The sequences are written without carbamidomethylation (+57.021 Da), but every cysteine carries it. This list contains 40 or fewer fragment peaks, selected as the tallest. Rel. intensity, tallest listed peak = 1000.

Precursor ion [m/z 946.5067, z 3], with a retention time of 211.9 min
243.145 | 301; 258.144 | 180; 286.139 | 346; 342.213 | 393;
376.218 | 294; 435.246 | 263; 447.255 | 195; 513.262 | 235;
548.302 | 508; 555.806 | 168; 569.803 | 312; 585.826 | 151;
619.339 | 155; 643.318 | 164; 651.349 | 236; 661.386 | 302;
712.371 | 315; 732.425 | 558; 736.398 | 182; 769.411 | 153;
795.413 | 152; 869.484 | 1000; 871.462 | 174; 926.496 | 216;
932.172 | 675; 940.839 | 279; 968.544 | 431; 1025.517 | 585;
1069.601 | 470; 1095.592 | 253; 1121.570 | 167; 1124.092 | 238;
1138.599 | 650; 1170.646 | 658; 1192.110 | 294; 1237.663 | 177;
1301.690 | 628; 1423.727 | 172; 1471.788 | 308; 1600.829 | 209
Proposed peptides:
1. [Carbamyl]-AKVIHDNFGIVEGLMTTVHAITATQK (very high)
Elemental formula: C125H205N35O38S | Calculated monoisotopic mass: 2836.4905 Da | Precursor mass error: +2.7 ppm | Matched intensity: 85% | Species: Homo sapiens | Measured neutral mass: 2836.498 Da
Assignments:
y3: 376.22
y4: 447.26
y5: 548.30
y6: 661.39
y7: 732.43
y8: 869.48
y8(2+): 435.25
y9: 968.54
y10: 1069.60
y11: 1170.65
y11(2+): 585.83
y12: 1301.69
y12(2+): 651.35
y14: 1471.79
y14(2+): 736.40
y15: 1600.83
y22(2+): 1192.11
b2: 243.15
b3: 342.21
b9: 1025.52
b9(2+): 513.26
b10: 1138.60
b10(2+): 569.80
b11: 1237.66
b11(2+): 619.34
b13: 1423.73
b13(2+): 712.37
y2-17: 258.14
y18-18(2+): 926.50
b10-17: 1121.57
p-17(3+): 940.84
int. VEG: 286.14

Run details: The sample is from Homo sapiens. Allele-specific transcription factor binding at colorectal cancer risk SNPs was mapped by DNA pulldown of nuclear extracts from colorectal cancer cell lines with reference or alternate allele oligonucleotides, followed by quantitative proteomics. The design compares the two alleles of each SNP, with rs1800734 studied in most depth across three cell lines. Sample conditions: strain: LoVo. Fragmentation mode: HCD.